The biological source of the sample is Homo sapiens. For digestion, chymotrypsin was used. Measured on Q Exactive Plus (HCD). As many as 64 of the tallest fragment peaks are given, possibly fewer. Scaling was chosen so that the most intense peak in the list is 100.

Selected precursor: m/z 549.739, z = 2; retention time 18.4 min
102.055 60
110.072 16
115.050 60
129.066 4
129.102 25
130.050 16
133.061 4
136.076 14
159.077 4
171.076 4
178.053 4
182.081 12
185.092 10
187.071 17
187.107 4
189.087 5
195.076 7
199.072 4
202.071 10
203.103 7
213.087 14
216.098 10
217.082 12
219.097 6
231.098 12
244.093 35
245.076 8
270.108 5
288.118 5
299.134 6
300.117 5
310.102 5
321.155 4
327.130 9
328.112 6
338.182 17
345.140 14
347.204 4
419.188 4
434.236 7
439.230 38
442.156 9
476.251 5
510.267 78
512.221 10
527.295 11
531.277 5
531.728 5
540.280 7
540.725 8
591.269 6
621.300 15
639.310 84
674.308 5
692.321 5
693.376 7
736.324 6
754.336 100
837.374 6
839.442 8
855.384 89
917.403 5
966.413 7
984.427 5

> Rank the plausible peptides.
GGETDEATRY, very high

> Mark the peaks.
182.08 y1; 338.18 y2; 439.23 y3; 510.27 y4; 639.31 y5; 754.34 y6; 855.38 y7; 984.43 y8; 115.05 b2; 244.09 b3; 345.14 b4; 917.40 b9; 321.16 y2-NH3; 621.30 y5-H2O; 736.32 y6-H2O; 837.37 y7-H2O; 419.19 y7-H2O 2+; 966.41 y8-H2O; 512.22 y9-H2O 2+; 327.13 b4-H2O; 442.16 b5-H2O; 216.10 a3; 159.08 GE-CO internal; 187.07 GE internal; 189.09 TD-CO internal; 199.07 TD-H2O internal; 203.10 ET-CO internal; 213.09 ET-H2O internal; 217.08 TD internal; 231.10 ET internal; 245.08 DE internal; 270.11 GET-H2O internal; 288.12 GET internal; 102.06 E immonium; 136.08 Y immonium

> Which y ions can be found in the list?
y1, y2, y3, y4, y5, y6, y7 and y8.

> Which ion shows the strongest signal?
It is y6 at m/z 754.336: the last 6 residues (DEATRY), charge 1+.